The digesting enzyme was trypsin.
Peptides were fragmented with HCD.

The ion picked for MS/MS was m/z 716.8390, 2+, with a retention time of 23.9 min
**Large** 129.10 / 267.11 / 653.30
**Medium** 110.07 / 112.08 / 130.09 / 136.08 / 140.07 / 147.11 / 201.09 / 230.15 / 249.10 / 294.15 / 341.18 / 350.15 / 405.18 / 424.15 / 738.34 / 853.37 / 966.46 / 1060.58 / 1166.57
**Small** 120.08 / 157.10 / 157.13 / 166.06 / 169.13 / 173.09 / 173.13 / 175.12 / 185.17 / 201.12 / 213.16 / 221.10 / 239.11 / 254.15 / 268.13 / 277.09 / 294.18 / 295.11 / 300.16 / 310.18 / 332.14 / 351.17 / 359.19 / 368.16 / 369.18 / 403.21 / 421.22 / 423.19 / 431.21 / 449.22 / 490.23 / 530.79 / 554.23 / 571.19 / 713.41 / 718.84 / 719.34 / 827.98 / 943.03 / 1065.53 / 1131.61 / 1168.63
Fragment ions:
y(1): 147.11
y(2): 294.18
y(7): 738.34
y(8): 853.37
y(9): 966.46
y(10): 1065.53
y(11): 1166.57
b(2): 267.11
b(3): 368.16
y(1)-H2O: 129.10
y(1)-NH3: 130.09
b(2)-H2O: 249.10
b(3)-H2O: 350.15
b(4)-H2O: 449.22
a(2): 239.11
immonium H: 110.07
immonium F: 120.08
Proposed peptides:
1) EHTVLDGSGNEFK - confident
Monoisotopic mass: 1431.6630 Da
Error: +0.3 ppm
Explained intensity: 38%
Cleavages seen: 7 of 12
Precursor neutral mass: 1431.663 Da